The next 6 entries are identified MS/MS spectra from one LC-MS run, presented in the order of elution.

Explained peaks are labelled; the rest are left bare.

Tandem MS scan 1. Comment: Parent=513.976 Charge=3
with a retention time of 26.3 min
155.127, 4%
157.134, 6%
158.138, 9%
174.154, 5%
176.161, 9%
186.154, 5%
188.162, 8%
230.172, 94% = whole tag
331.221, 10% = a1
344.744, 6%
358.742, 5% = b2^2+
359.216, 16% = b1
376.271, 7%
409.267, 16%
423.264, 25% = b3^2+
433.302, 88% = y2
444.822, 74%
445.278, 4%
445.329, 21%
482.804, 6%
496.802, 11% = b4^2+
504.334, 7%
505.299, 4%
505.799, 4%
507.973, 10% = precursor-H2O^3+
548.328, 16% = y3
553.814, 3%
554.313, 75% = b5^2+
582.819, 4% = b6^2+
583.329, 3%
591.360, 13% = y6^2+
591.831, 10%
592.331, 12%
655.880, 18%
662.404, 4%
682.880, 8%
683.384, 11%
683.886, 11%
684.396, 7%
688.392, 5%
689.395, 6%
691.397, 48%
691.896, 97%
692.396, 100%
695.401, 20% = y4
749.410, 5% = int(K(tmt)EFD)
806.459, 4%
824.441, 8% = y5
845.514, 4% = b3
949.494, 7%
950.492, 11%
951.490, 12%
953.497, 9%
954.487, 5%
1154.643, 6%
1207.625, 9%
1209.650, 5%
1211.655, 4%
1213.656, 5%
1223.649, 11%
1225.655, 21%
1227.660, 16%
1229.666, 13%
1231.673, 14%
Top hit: (tmt)-EK(tmt)EFDGK(tmt) (prob. 0.99)

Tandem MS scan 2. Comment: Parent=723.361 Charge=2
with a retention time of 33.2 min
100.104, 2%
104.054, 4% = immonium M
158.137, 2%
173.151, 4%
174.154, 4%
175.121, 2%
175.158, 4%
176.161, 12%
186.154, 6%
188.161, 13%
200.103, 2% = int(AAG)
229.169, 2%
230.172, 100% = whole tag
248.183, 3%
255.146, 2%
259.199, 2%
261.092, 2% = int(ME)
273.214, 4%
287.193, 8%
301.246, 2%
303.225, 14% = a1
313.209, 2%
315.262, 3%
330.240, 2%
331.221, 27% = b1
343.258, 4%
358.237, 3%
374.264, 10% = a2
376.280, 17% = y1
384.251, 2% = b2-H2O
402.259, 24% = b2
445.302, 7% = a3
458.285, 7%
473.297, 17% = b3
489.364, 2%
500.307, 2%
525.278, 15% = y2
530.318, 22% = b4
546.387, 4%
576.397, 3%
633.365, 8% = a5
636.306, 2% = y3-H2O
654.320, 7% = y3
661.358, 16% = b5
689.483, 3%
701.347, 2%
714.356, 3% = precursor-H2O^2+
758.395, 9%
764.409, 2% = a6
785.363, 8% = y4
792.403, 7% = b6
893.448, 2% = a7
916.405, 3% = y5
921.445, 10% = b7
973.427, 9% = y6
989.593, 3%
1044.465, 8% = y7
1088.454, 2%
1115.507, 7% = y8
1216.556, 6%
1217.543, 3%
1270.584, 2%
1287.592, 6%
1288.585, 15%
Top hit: [+229.1629]-TAAGMMEC[+45.9877]K[+229.1629] (prob. 0.90)

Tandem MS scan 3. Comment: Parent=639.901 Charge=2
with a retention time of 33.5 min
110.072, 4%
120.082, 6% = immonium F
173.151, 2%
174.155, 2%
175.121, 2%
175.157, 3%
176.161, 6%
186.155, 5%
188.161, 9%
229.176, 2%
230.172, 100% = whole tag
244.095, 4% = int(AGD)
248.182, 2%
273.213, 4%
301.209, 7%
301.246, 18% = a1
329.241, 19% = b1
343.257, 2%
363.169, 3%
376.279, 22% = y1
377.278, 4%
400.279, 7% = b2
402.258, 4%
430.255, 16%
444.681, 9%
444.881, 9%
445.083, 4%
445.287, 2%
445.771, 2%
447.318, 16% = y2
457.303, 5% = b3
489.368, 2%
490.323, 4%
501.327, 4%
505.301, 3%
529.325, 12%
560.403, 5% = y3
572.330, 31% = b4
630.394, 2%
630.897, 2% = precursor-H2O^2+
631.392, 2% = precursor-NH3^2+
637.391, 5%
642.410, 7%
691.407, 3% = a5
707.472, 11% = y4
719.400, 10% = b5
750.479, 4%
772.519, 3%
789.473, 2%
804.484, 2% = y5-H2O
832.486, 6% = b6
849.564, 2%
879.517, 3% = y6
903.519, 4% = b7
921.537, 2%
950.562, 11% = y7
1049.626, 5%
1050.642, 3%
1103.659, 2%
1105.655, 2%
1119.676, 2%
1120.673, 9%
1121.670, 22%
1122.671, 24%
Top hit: (tmt)-VAGDFIAK(tmt) (prob. 0.99)

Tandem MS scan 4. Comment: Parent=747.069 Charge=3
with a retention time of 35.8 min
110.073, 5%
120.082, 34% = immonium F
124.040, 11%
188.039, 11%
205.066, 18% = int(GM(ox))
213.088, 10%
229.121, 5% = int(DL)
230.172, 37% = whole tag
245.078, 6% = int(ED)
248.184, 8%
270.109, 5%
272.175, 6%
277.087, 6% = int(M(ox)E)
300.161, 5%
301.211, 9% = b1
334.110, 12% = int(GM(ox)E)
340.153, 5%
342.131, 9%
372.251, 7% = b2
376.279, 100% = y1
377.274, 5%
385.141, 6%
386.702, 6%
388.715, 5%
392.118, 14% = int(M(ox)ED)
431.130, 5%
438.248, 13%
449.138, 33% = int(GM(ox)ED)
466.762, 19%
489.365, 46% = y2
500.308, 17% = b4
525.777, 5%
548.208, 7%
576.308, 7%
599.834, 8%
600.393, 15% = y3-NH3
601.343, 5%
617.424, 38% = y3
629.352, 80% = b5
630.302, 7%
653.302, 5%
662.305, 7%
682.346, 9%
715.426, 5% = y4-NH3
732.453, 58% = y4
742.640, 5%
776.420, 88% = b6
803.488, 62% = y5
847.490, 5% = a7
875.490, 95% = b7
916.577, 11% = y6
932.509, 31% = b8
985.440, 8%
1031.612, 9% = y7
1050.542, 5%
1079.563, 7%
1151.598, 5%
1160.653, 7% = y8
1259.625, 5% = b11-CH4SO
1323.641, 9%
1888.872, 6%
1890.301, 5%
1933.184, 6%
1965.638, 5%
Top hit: (tmt)-AAGAEFVGM(ox)EDLADQIK(tmt) (prob. 0.99)

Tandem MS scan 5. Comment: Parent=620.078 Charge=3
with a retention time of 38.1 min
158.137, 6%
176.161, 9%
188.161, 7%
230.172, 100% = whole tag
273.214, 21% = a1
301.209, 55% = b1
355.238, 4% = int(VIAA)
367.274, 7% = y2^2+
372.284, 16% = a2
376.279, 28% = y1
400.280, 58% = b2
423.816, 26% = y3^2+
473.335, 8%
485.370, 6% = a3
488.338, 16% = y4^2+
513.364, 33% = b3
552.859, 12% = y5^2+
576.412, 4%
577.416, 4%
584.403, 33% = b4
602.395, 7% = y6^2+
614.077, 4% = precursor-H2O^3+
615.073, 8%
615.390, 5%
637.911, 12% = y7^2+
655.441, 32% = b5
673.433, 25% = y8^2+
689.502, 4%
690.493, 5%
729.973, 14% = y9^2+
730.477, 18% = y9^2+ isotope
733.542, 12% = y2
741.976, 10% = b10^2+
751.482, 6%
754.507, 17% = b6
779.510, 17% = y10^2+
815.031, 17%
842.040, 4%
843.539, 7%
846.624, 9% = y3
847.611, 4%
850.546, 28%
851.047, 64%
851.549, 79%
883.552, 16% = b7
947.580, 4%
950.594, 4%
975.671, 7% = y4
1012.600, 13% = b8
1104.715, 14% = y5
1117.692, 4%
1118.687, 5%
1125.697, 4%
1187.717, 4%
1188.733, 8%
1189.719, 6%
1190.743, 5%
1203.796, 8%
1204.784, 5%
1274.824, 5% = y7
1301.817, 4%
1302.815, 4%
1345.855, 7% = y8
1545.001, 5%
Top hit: (tmt)-AVIAAVEELK(tmt)K(tmt) (prob. 0.99)

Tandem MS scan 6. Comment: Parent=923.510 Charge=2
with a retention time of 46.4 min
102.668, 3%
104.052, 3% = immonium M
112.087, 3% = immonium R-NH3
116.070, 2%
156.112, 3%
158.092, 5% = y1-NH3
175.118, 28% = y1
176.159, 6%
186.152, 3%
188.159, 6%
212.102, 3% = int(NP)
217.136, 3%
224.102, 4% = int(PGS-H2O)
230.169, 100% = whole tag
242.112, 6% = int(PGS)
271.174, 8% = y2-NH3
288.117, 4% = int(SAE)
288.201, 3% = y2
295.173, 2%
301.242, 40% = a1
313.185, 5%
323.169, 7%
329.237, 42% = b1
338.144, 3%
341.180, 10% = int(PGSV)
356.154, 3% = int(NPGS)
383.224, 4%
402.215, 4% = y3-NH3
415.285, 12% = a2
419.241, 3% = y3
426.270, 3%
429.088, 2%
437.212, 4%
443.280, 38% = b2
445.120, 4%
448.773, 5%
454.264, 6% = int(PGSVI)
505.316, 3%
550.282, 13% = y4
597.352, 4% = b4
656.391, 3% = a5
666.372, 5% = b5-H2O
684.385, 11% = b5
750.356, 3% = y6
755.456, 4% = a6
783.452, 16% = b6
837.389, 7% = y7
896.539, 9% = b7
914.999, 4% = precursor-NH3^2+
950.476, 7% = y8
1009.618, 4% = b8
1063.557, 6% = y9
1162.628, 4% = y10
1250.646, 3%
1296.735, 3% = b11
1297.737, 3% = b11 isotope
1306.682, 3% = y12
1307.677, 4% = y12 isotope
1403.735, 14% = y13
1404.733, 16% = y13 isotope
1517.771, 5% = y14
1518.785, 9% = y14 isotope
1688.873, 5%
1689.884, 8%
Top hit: (tmt)-VNPGSVILSAEMMLR (prob. 0.90)

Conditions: Proteins were proteolysed with trypsin. MS2 fragmentation method: HCD.